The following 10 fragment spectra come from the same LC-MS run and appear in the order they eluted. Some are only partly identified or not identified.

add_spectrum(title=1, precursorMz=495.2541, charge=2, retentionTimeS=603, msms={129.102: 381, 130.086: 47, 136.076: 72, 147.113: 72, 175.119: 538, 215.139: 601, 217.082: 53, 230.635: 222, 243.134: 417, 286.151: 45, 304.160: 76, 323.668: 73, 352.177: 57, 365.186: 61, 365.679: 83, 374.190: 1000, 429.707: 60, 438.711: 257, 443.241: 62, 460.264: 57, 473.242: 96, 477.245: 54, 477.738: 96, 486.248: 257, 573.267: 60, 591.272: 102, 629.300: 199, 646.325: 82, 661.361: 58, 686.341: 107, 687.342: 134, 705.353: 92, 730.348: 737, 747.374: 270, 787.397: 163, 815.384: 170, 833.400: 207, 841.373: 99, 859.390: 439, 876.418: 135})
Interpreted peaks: 175.119 [y1], 215.139 [a2], 243.134 [b2], 286.151 [y2-H2O], 304.160 [y2], 323.668 [y5^2], 365.186 [y6-H2O^2], 365.679 [y6-NH3^2], 374.190 [y6^2], 429.707 [y7-H2O^2], 438.711 [y7^2], 443.241 [y3-NH3], 460.264 [y3], 486.248 [parent-H2O^2], 629.300 [y5-NH3], 646.325 [y5], 686.341 [b6], 730.348 [y6-NH3], 747.374 [y6], 787.397 [a7], 815.384 [b7], 859.390 [y7-NH3], 876.418 [y7]
Assignment: IETGERER
Probability: 0.99
Precursor error: -0.1 ppm; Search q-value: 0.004; Residues the ladder does not order: G4-E5

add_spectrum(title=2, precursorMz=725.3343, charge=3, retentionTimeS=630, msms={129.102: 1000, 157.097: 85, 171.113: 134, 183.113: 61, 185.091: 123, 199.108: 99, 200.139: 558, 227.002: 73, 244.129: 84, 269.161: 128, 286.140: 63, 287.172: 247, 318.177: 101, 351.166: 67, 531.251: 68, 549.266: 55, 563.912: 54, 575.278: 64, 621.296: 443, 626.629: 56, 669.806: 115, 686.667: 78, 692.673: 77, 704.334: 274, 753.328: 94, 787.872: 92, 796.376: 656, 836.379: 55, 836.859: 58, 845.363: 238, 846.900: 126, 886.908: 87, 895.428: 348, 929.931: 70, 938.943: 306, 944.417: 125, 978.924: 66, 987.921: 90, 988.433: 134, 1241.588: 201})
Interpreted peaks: 129.102 [y1-H2O], 157.097 [internal-SP-CO], 171.113 [internal-PT-CO], 183.113 [b2-NH3], 185.091 [internal-SP], 199.108 [internal-PT], 200.139 [b2], 244.129 [y3-NH3], 269.161 [b3-H2O], 286.140 [internal-SPT], 287.172 [b3], 318.177 [y4], 575.278 [y6], 621.296 [y12^2], 692.673 [parent-H3PO4^3], 704.334 [y14-H3PO4^2], 753.328 [y14^2], 796.376 [y16-H3PO4^2], 836.859 [y16-NH3^2], 845.363 [y16^2], 846.900 [y17-H3PO4^2], 895.428 [y18-H3PO4^2], 938.943 [y19-H3PO4^2], 944.417 [y18^2], 978.924 [y19-H2O^2], 1241.588 [y12]
Assignment: AKSPTPSPS[Phospho]PPRNSDQEGGGK
Probability: 0.90
Precursor error: +0.5 ppm; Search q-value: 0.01; Residues the ladder does not order: A1-K2, P4-T5, P6-S7, P8-S9, P10-D15, Q16-E17, G18-K21

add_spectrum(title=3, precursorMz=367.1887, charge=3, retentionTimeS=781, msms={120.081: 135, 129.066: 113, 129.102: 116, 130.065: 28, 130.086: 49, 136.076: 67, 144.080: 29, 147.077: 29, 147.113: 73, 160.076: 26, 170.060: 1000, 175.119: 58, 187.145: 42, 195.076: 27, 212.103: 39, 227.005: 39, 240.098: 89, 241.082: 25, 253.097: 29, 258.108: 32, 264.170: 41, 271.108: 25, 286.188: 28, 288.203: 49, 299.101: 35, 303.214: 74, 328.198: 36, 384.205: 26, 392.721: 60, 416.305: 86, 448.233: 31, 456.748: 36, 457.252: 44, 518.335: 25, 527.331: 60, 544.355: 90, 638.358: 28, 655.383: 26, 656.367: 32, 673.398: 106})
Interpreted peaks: 129.102 [y1-H2O], 130.086 [y1-NH3], 147.113 [y1], 264.170 [y4-NH3^2], 286.188 [y2-NH3], 303.214 [y2], 328.198 [y5-H2O^2], 384.205 [y6-NH3^2], 392.721 [y6^2], 448.233 [y7-H2O^2], 527.331 [y4-NH3], 544.355 [y4], 655.383 [y5-H2O], 656.367 [y5-NH3], 673.398 [y5]
Assignment: WEQ[Ammonia-loss]EQIRK
Probability: 0.70

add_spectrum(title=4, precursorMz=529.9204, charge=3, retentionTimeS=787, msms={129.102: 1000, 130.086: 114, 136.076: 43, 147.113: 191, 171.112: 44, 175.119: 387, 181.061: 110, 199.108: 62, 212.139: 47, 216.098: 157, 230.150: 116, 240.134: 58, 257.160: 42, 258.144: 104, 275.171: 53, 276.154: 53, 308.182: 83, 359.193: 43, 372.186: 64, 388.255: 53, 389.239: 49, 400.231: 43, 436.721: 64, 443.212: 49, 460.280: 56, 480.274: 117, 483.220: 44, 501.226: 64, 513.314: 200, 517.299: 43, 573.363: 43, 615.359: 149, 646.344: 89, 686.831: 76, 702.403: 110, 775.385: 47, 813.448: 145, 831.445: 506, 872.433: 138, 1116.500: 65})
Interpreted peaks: 129.102 [y1-H2O], 130.086 [y1-NH3], 147.113 [y1], 216.098 [b2], 257.160 [y2-H2O], 258.144 [y2-NH3], 275.171 [y2], 372.186 [internal-GAKD], 388.255 [y3], 436.721 [y7^2], 517.299 [y4], 646.344 [y5], 686.831 [y12^2], 775.385 [y6], 872.433 [y7], 1116.500 [y9]
Assignment: SQGAKDEPEEELQK
Probability: 0.99
Precursor error: -1.9 ppm; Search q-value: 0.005; Residues the ladder does not order: S1-Q2, G3-K5, D6-E7

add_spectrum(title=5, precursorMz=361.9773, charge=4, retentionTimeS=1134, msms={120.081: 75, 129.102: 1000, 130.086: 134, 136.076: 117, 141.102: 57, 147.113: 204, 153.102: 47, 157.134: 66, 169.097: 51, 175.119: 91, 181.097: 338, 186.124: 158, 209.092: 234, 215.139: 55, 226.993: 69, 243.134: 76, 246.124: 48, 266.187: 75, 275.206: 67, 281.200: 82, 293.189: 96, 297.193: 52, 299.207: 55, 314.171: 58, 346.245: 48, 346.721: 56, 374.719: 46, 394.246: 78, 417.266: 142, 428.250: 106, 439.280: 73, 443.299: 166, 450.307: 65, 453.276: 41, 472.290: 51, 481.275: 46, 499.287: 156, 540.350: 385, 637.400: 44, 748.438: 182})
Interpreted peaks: 129.102 [y1-H2O], 130.086 [y1-NH3], 141.102 [b3-H2O^2], 147.113 [y1], 169.097 [b2-NH3], 186.124 [b2], 275.206 [y2], 281.200 [b3-H2O], 297.193 [internal-PAK], 299.207 [b3], 314.171 [internal-LEA], 346.245 [y3], 394.246 [internal-PPAK], 417.266 [y8^2], 428.250 [b4], 443.299 [y4], 453.276 [b9^2], 481.275 [b5-H2O], 499.287 [b5], 540.350 [y5], 637.400 [y6]
Assignment: GKLEAIIT[Dehydrated]PPPAKK
Probability: 0.85
Precursor error: -0.9 ppm; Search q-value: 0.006; Residues the ladder does not order: G1-K2, I7-T8

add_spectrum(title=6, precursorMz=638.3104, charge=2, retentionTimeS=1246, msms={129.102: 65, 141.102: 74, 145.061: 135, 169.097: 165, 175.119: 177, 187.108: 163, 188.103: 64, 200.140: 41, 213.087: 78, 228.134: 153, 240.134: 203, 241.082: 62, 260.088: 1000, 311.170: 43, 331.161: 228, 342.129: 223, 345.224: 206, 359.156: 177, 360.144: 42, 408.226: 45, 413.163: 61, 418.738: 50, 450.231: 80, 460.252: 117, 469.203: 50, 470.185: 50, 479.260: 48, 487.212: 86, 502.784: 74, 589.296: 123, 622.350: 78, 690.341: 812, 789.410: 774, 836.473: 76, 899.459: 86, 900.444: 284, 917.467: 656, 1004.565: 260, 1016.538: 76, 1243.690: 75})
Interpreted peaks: 145.061 [b2], 175.119 [y1], 200.140 [internal-VQ-CO], 228.134 [internal-VQ], 260.088 [b3], 331.161 [a4], 345.224 [y3], 359.156 [b4], 450.231 [y8-H2O^2], 460.252 [y4], 469.203 [b5-H2O], 470.185 [b5-NH3], 487.212 [b5], 589.296 [y5], 690.341 [y6], 789.410 [y7], 899.459 [y8-H2O], 900.444 [y8-NH3], 917.467 [y8], 1016.538 [y9]
Assignment: SGDVQVTEDAVR
Probability: 0.99
Precursor error: -3.1 ppm; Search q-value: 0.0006; Residues the ladder does not order: S1-G2, A10-V11

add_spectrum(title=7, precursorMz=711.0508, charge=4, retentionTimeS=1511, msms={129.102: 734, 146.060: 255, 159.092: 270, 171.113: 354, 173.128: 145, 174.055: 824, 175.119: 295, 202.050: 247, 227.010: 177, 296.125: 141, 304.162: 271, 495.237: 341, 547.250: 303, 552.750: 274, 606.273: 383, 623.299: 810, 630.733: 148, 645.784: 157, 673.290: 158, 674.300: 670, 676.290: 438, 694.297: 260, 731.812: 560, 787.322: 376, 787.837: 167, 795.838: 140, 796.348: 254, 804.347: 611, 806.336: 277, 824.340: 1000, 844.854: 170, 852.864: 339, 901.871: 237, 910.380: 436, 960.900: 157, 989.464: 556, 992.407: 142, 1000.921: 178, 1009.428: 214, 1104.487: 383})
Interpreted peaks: 159.092 [imm. W], 175.119 [y1], 304.162 [y2], 495.237 [y8^2], 547.250 [y4], 552.750 [y9^2], 606.273 [b6], 645.784 [y10^2], 673.290 [y17^3], 674.300 [y11^2], 676.290 [y5], 731.812 [y12^2], 787.322 [y6-NH3], 795.838 [y13^2], 796.348 [a7], 804.347 [y6], 806.336 [b7-H2O], 824.340 [b7], 852.864 [y14^2], 901.871 [y15-NH3^2], 910.380 [y15^2], 960.900 [y16^2], 989.464 [y8], 1000.921 [y17-NH3^2], 1009.428 [y17^2], 1104.487 [y9]
Assignment: KSSTSDW[Dioxidation]PTDNQDGWDGKQENEER
Probability: 0.90
Precursor error: -0.6 ppm; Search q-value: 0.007; Residues the ladder does not order: K1-D6, G17-K18, N21-E22

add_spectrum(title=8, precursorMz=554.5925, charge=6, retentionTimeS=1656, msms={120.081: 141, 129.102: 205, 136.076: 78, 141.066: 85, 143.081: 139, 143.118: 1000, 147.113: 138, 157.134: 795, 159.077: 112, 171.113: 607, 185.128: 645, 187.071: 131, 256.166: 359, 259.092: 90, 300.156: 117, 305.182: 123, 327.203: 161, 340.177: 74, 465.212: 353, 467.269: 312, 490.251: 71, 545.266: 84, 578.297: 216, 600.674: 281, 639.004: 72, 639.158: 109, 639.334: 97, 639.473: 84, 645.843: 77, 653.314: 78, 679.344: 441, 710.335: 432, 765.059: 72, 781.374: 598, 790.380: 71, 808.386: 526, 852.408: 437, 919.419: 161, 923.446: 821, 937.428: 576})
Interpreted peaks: 120.081 [imm. F], 467.269 [y8^2], 600.674 [y16^3], 645.843 [y11^2]
Assignment: EHC[Carbamidomethyl]DTEGEADDFDPGKKVEVEPPPDRPVR at M+2
Probability: 0.35

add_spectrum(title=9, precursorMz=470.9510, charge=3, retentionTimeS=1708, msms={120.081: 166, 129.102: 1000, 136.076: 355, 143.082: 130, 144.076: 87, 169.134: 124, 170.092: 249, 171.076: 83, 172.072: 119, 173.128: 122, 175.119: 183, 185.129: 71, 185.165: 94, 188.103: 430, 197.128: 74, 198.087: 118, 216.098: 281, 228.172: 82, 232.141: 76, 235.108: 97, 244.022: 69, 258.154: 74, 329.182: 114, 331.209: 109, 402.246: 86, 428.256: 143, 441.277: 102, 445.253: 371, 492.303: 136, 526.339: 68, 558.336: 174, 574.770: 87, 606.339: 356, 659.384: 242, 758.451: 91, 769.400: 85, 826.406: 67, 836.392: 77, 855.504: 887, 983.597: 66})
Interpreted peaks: 169.134 [internal-PV-CO], 175.119 [y1], 185.129 [internal-AL], 188.103 [a2], 197.128 [internal-PV], 198.087 [b2-H2O], 216.098 [b2], 228.172 [internal-VK], 232.141 [y2], 329.182 [b3], 331.209 [y3], 445.253 [y4], 492.303 [y9^2], 558.336 [y5], 659.384 [y6], 758.451 [y7], 855.504 [y8], 983.597 [y9]
Assignment: [Carbamidomethyl]-SALVKPVTINVGR
Probability: 0.75

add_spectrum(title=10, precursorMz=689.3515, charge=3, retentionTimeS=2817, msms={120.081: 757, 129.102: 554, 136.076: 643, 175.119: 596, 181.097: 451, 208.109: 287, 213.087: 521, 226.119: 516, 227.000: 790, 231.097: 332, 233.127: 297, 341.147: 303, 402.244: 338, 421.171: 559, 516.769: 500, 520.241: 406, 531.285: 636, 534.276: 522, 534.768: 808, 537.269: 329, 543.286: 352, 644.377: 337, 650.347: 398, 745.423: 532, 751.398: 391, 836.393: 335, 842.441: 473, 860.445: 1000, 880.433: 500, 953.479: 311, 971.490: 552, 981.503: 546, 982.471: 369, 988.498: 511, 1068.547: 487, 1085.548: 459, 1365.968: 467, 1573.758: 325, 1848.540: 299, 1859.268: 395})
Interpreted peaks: 175.119 [y1], 208.109 [b2-H2O], 213.087 [internal-ET[Dehydrated]], 226.119 [b2], 231.097 [internal-TE], 341.147 [internal-PQD], 402.244 [y3], 421.171 [b4-NH3], 520.241 [b5-NH3], 531.285 [y4], 534.276 [y9-H2O^2], 534.768 [y9-NH3^2], 537.269 [b5], 543.286 [y9^2], 644.377 [y5], 650.347 [b6], 745.423 [y6], 751.398 [b7], 842.441 [y7-H2O], 860.445 [y7], 880.433 [b8], 971.490 [y8-NH3], 981.503 [b9], 988.498 [y8], 1068.547 [y9-NH3], 1085.548 [y9]
Assignment: QPET[Dehydrated]VLTETPQDTIELNR
Probability: 0.60
Alternative assignments: QPE[Dehydrated]TVLTETPQDTIELNR [0.30]

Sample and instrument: Source organism: Homo sapiens. Protein digestion was performed with trypsin. Recorded with HCD fragmentation (instrument: Orbitrap Exploris 480).